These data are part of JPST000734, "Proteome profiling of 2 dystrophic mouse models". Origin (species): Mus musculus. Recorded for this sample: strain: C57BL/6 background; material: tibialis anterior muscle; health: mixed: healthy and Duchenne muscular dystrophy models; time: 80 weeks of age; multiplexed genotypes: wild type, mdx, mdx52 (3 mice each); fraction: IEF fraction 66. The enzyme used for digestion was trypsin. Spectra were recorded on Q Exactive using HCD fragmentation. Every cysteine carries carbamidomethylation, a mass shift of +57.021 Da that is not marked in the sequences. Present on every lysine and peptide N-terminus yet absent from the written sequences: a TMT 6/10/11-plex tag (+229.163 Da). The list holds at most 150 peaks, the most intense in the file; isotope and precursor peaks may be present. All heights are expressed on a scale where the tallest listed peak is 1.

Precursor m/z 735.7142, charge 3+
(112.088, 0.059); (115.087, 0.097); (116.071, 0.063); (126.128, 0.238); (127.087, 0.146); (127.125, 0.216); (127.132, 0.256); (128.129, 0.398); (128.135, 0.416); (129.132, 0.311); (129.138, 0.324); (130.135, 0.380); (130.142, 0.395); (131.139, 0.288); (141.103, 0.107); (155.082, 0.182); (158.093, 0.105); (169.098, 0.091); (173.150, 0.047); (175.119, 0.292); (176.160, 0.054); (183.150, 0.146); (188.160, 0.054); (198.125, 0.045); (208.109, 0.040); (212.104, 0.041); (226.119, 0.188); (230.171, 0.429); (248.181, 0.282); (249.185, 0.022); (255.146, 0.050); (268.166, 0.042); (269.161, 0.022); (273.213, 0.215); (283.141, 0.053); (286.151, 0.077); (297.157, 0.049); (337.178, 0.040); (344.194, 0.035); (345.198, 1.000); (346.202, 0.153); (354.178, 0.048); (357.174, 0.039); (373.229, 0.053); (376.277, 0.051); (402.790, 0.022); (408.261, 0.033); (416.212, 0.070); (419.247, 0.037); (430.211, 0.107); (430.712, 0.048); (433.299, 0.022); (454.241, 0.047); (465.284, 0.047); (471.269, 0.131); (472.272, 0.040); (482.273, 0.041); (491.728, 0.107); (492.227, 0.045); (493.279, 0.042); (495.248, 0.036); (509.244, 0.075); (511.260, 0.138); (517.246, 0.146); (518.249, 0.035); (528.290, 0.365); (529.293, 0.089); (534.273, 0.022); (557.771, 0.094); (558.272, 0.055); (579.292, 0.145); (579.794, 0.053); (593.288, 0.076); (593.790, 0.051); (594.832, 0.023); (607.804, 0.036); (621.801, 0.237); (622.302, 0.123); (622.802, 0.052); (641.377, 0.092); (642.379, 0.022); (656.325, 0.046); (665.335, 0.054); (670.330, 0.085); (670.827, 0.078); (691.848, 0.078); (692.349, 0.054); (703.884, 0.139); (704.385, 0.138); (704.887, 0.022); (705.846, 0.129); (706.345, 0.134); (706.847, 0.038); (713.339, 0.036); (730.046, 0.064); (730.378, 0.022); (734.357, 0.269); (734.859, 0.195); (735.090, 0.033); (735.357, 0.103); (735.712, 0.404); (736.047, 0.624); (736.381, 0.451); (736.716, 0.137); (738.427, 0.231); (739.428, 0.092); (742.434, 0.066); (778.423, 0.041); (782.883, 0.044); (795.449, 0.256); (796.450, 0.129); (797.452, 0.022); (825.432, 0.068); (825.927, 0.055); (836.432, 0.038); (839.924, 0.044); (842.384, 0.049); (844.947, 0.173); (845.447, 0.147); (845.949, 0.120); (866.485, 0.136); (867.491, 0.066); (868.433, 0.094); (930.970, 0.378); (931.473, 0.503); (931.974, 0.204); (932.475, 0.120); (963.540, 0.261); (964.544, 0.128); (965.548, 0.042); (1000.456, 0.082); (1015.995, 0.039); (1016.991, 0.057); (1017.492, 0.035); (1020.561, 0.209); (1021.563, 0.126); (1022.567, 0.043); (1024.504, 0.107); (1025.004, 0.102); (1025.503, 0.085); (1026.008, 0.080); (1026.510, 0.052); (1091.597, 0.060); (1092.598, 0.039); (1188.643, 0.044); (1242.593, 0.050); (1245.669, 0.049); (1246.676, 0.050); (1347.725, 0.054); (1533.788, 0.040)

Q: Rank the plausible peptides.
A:
1. N[Deamidated]GDRGETGPAGPAGPIGPAGAR (confident, 99%)

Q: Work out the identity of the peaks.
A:
- 112.088: imm(R-NH3)
- 126.128: reporter ion
- 127.087: internal-GP-CO
- 127.125: reporter ion
- 127.132: reporter ion
- 128.129: reporter ion
- 128.135: reporter ion
- 129.132: reporter ion
- 129.138: reporter ion
- 130.135: reporter ion
- 130.142: reporter ion
- 131.139: reporter ion
- 141.103: internal-PA-CO
- 155.082: internal-GP
- 158.093: y1-NH3+
- 169.098: internal-PA
- 175.119: y1+
- 226.119: internal-GPA
- 230.171: tag ion
- 268.166: internal-GPI
- 283.141: internal-GPAG
- 286.151: y3-NH3+
- 297.157: internal-AGPA
- 337.178: b4++
- 345.198: b1+
- 346.202: b1+ isotope
- 357.174: b5-NH3++
- 430.211: b6++
- 430.712: b6++ isotope
- 454.241: y5-NH3+
- 471.269: y5+
- 472.272: y5+ isotope
- 482.273: y11++
- 493.279: internal-PAGPIG
- 509.244: b8++
- 511.260: y6-NH3+
- 517.246: b3+
- 518.249: b3+ isotope
- 528.290: y6+
- 529.293: y6+ isotope
- 557.771: b9++
- 558.272: b9++ isotope
- 593.288: b10++
- 593.790: b10++ isotope
- 594.832: y14++
- 621.801: b11++
- 622.302: b11++ isotope
- 622.802: b11++ 2nd isotope
- 641.377: y7+
- 642.379: y7+ isotope
- 656.325: b4-NH3+
- 670.330: b12++
- 670.827: b12++ isotope
- 705.846: b13++
- 706.345: b13++ isotope
- 706.847: b13++ 2nd isotope
- 713.339: b5-NH3+
- 735.712: precursor+++
- 736.047: precursor+++ isotope
- 736.381: precursor+++ 2nd isotope
- 736.716: precursor+++ 3rd isotope
- 738.427: y8+
- 739.428: y8+ isotope
- 778.423: y9-NH3+
- 782.883: b15++
- 795.449: y9+
- 796.450: y9+ isotope
- 797.452: y9+ 2nd isotope
- 836.432: y19-NH3++
- 842.384: b6-NH3+
- 844.947: y19++
- 845.447: y19++ isotope
- 845.949: y19++ 2nd isotope
- 866.485: y10+
- 867.491: y10+ isotope
- 930.970: y21++
- 931.473: y21++ isotope
- 931.974: y21++ 2nd isotope
- 932.475: y21++ 3rd isotope
- 963.540: y11+
- 964.544: y11+ isotope
- 965.548: y11+ 2nd isotope
- 1000.456: b8-NH3+
- 1020.561: y12+
- 1021.563: y12+ isotope
- 1022.567: y12+ 2nd isotope
- 1091.597: y13+
- 1092.598: y13+ isotope
- 1188.643: y14+
- 1242.593: b11+
- 1245.669: y15+
- 1246.676: y15+ isotope

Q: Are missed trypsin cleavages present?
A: After R4; 1 in total.